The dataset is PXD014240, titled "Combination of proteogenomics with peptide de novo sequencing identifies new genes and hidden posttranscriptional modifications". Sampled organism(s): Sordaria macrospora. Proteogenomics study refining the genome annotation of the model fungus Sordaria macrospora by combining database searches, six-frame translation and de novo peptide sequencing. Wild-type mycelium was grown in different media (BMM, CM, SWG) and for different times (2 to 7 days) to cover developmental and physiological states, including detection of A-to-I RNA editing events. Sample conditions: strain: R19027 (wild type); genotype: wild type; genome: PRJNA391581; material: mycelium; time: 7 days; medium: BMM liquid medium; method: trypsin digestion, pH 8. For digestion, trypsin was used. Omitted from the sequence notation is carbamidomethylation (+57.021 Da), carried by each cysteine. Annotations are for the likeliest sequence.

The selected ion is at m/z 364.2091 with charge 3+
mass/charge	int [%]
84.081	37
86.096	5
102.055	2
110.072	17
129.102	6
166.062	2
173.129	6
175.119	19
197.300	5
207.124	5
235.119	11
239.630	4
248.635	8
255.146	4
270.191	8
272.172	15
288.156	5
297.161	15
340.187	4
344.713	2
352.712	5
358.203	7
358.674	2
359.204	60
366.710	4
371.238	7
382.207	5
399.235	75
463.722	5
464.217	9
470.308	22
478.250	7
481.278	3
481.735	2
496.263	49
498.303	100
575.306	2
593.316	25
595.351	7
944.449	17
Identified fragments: 175.119 = y1 +R; 272.172 = y2 +P; 359.204 = y3 +S; 496.263 = y4 +H; 248.635 = y4²⁺; 593.316 = y5 +P; 297.161 = y5²⁺; 270.191 = b2 +RL; 399.235 = b3 +E; 498.303 = b4 +V; 595.351 = b5 +P; 366.710 = b6²⁺ +H; 255.146 = y2-NH3; 478.250 = y4-H2O; 239.630 = y4-H2O²⁺; 575.306 = y5-H2O; 288.156 = y5-H2O²⁺; 382.207 = b3-NH3; 481.278 = b4-NH3; 371.238 = a3; 470.308 = a4; 358.203 = precursor-H2O³⁺; 207.124 = int PH-CO; 235.119 = int PH; 86.096 = imm. L/I; 102.055 = imm. E; 110.072 = imm. H
Suggested sequence: RLEVPHSPR (99%)
Calculated monoisotopic mass: 1089.6043 Da
Matched intensity: 83%
Protein: AMP-activated protein kinase glycogen-binding domain-containing protein (SMACR_07073, A0A8S8ZLW7)
Residues: 1116-1124
Protein's organism: Sordaria macrospora
Measured neutral mass: 1089.605 Da
Order not fixed by the main ion series: R1-L2